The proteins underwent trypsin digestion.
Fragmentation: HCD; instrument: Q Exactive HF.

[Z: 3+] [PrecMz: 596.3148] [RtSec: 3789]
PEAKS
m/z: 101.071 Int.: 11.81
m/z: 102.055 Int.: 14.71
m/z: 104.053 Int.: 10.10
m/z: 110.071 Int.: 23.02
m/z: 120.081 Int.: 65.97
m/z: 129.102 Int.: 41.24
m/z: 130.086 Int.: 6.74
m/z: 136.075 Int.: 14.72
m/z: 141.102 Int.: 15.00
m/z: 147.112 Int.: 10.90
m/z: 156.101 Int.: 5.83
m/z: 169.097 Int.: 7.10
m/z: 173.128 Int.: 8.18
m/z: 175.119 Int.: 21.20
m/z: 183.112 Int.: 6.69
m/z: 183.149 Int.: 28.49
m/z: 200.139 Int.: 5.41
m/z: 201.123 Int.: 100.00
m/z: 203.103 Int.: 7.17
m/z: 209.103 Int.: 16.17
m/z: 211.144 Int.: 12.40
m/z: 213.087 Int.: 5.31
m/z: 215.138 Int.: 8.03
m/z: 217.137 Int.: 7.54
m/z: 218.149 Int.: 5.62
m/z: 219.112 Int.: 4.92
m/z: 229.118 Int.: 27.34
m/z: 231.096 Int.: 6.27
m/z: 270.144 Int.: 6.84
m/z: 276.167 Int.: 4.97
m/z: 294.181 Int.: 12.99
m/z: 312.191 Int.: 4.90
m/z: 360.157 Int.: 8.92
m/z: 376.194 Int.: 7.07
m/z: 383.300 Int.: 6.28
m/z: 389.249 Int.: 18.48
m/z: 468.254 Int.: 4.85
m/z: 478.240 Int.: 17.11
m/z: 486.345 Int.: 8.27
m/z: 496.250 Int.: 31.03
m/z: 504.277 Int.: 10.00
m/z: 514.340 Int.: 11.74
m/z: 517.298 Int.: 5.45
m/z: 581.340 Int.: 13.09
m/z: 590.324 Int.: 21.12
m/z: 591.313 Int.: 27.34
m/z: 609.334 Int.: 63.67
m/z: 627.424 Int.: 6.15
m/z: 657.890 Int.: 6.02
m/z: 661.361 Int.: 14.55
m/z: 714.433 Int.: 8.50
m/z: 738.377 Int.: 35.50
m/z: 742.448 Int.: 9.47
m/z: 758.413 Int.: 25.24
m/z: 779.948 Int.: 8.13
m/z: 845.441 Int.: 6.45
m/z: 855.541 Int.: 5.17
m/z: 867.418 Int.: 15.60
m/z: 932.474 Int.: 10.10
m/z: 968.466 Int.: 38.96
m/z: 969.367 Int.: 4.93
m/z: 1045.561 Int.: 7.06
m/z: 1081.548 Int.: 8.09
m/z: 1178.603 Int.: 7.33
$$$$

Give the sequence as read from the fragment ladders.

Taking the precursor at m/z 596.3148 with its charge of 3+, we get a neutral mass of 1785.923 Da.

y ladder, read from the C-terminal end, beginning with water plus a proton (19.018):
y1 175.119: +156.101 = R
y2 276.167: +101.048 = T
y3 389.249: +113.082 = L/I
y4 504.277: +115.028 = D
y5 591.313: +87.036 = S
y6 738.377: +147.064 = F
y7 867.418: +129.041 = E
y8 968.466: +101.048 = T
y9 1081.548: +113.082 = L/I
y10 1178.603: +97.055 = P
Spacing between the final y ion and MH+: 608.33 = unidentified residues

b series, read from the N-terminus, beginning at a proton (1.007):
b2 209.103: +208.096 = a gap consistent with A + H
b? 496.250: +287.147 = a gap consistent with M + R
b? 609.334: +113.084 = L/I

Result: [208.096 Da][287.147 Da]LPLTEFSDLTR, incomplete where a mass is shown. L stands for leucine or isoleucine, which have the same mass.

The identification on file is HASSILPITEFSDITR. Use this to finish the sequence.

208.096 Da is HA, whose residues add up to 208.096.
287.147 Da is SSI, whose residues add up to 287.148.
Peptide mass: 1785.926 Da (calculated).

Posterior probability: 0.99
Explained peaks:
| m/z | ion |
|---|---|
| 175.119 | y1 |
| 276.167 | y2 |
| 389.249 | y3 |
| 504.277 | y4 |
| 591.313 | y5 |
| 738.377 | y6 |
| 867.418 | y7 |
| 968.466 | y8 |
| 1081.548 | y9 |
| 1178.603 | y10 |
| 209.103 | b2 |
| 496.250 | b5 |
| 609.334 | b6 |
| 478.240 | b5-H2O |
| 468.254 | a5 |
| 581.340 | a6 |
| 173.128 | SI-CO internal |
| 183.112 | SI-H2O internal |
| 183.149 | LP-CO internal |
| 201.123 | SI internal |
| 203.103 | TE-CO internal |
| 211.144 | LP internal |
| 213.087 | TE-H2O internal |
| 215.138 | IT internal |
| 229.118 | DI internal |
| 231.096 | TE internal |
| 294.181 | PIT-H2O internal |
| 312.191 | PIT internal |
| 102.055 | imm(E) |
| 110.071 | imm(H) |
| 120.081 | imm(F) |